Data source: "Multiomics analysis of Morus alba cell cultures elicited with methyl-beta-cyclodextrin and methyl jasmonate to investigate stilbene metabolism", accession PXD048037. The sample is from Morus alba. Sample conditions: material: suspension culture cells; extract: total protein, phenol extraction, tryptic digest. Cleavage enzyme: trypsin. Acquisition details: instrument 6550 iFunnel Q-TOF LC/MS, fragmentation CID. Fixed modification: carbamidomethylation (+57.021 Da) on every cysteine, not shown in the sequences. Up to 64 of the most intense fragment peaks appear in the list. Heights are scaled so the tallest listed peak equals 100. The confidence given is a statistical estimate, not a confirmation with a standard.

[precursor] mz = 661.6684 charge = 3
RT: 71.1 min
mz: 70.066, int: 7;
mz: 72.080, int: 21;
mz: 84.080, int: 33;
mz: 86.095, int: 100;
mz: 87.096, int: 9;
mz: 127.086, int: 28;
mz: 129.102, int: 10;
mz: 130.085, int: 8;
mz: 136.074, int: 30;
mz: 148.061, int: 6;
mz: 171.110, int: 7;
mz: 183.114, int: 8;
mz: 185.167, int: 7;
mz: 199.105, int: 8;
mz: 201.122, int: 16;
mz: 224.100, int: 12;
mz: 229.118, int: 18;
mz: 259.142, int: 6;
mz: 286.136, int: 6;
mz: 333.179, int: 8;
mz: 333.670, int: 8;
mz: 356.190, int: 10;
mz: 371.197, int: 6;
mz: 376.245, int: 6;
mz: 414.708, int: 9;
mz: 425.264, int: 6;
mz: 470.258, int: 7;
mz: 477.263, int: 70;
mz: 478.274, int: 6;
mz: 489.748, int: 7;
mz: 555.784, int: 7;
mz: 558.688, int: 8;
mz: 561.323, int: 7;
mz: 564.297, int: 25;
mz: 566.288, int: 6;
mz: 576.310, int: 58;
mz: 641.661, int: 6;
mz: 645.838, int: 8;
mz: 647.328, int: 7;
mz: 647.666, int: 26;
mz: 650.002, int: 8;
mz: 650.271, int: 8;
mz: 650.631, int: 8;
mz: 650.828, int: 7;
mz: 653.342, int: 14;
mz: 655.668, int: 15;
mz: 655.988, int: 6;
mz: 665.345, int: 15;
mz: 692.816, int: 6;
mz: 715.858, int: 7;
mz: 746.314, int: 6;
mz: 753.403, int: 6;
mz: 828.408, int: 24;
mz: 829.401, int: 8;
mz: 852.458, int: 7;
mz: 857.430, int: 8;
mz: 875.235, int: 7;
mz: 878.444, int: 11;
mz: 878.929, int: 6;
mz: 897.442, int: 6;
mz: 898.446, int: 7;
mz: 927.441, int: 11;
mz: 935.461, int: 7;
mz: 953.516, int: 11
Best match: IDGVDHFLSK(+43.01)YTSGSSVK (low)
Observed mass: 1981.983 Da
Peaks accounted for:
- imm(V), 72.08
- imm(K-17), 84.08
- imm(L/I), 86.10
- y1-18, 129.10
- y1-17, 130.09
- imm(Y), 136.07
- a2, 201.12
- b2, 229.12
- internal SK(+43.01), 259.14
- b3, 286.14
- y7^2, 333.18
- y8^2, 414.71
- y5, 477.26
- y6, 564.30
- y7-18, 647.33
- parent-18^3, 655.67
- parent-17^3, 655.99
- y7, 665.35
- y8, 828.41
- b8, 897.44